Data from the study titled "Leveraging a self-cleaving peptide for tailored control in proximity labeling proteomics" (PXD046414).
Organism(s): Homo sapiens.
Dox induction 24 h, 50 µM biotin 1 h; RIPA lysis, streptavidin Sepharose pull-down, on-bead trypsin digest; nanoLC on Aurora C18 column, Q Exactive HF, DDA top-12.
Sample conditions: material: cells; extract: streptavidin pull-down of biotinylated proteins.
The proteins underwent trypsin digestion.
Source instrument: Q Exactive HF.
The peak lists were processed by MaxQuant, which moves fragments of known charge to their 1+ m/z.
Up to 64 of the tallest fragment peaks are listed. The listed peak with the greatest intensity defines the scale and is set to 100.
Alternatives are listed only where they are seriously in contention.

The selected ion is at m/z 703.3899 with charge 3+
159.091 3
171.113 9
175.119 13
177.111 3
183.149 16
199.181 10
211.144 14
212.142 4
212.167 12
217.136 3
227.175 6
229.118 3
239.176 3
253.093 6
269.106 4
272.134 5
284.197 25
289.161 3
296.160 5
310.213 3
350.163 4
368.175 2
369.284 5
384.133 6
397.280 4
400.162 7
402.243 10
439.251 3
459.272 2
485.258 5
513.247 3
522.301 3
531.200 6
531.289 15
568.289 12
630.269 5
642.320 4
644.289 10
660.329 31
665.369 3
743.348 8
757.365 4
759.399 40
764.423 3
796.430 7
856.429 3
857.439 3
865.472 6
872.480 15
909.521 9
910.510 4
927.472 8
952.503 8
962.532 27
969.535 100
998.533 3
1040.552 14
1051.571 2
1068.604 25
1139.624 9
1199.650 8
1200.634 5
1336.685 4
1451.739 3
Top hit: LGLILFDHMVPLVEEINR
Confidence: 99%
Precursor error: -1.0 ppm
Bond coverage: 15 of 17
Assignments:
175.119 y1 +R
289.161 y2 +N
402.243 y3 +I
531.289 y4 +E
660.329 y5 +E
759.399 y6 +V
872.480 y7 +L
969.535 y8 +P
1068.604 y9 +V
1199.650 y10 +M
1336.685 y11 +H
1451.739 y12 +D
171.113 b2 +LG
284.197 b3 +L
397.280 b4 +I
909.521 b8
1040.552 b9 +M
1139.624 b10 +V
910.510 b16²⁺
272.134 y2-NH3
642.320 y5-H2O
952.503 y8-NH3
1051.571 y9-NH3
369.284 a4
183.149 int(PL-CO)
199.181 int(LI-CO)
211.144 int(PL)
227.175 int(LI)
229.118 int(VE)
253.093 int(DH)
269.106 int(HM)
310.213 int(VPL)
368.175 int(HMV)
384.133 int(DHM)
400.162 int(FDH)
439.251 int(PLVE)
513.247 int(LFDH)
531.200 int(FDHM)